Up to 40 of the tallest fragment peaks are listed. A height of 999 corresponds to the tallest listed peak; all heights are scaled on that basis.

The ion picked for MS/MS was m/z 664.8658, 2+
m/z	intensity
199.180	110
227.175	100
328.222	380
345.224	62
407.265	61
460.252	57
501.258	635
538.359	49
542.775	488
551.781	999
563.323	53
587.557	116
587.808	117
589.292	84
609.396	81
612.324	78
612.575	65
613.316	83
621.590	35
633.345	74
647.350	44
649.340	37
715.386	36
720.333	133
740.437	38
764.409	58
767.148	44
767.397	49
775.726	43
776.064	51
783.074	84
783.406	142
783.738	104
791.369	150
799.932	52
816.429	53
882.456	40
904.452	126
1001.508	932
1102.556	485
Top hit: LITPIAMEDGLR
Estimated probability: 99%
Elemental formula: C58H101N15O18S
Monoisotopic mass: 1327.7170 Da
Intensity explained: 77%
Bonds covered: 8 of 11
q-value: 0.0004
Precursor neutral mass: 1327.717 Da
Order not fixed by the main ion series: G10-R12
Identified fragments: a2+ (199.18), b2+ (227.18), b3+ (328.22), y3+ (345.22), b4-H2O+ (407.27), y4+ (460.25), y9++ (501.26), b5+ (538.36), y10-H2O++ (542.78), y10++ (551.78), y5+ (589.29), b6+ (609.40), y6+ (720.33), b7+ (740.44), y7+ (791.37), y8+ (904.45), y9+ (1001.51), y10+ (1102.56)

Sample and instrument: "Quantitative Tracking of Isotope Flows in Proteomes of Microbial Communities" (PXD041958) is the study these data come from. Recorded for this sample: organism: acid mine drainage microbial community; material: biofilm; time: time point 0; setting: laboratory bioreactor, 40 °C, aerobic. Peptides were generated by digestion with trypsin. Peptides were fragmented with CID and the spectra were recorded on LTQ Orbitrap Velos.